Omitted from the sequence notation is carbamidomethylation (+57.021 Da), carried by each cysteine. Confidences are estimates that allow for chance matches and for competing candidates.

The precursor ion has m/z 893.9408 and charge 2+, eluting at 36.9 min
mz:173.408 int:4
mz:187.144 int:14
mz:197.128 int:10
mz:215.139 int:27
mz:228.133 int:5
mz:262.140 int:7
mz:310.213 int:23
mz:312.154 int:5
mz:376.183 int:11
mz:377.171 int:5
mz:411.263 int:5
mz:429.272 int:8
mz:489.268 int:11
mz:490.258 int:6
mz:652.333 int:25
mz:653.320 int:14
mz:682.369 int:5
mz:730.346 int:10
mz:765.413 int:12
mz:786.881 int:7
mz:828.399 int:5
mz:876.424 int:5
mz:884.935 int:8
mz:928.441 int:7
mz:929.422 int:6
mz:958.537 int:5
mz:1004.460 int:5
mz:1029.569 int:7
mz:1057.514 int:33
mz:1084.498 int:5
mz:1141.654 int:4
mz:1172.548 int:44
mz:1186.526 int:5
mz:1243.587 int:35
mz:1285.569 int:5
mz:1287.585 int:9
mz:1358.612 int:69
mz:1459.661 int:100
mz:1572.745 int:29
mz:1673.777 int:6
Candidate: LTITN[+0.9840]ADYQ[+0.9840]IYLNDK (99%)
Modified residues: deamidation on N5 and deamidation on Q9 | Monoisotopic mass: 1785.8673 Da | Share of listed intensity explained: 82% | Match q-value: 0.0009 | From protein: D-alanyl-D-alanine carboxypeptidase (FEAC_08450, A0A0D8FWD0) | Protein positions: 130-144 | Species: Ferrimicrobium acidiphilum | Neutral mass: 1785.867 Da
Identified fragments: 1459.661 = y12, 1358.612 = y11, 1172.548 = y9, 1243.587 = y10, 1057.514 = y8, 1572.745 = y13, 215.139 = b2, 652.333 = y5, 310.213 = b3-18, 187.144 = a2, 765.413 = y6, 376.183 = y3, 489.268 = y4, 197.128 = b2-18, 429.272 = b4, 884.935 = precursor-18^2, 262.140 = y2, 786.881 = y13^2, 1673.777 = y14, 828.399 = y14-18^2, 1004.460 = b9-18, 411.263 = b4-18, 228.133 = internal LN

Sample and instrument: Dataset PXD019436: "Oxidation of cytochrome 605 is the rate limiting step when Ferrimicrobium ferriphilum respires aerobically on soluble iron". Sample from Ferrimicrobium acidiphilum DSM 19497. Conditions of this sample: strain: DSM 19497; material: cells. Proteins were digested with trypsin. Spectra were acquired by HCD fragmentation; the instrument was Orbitrap Fusion.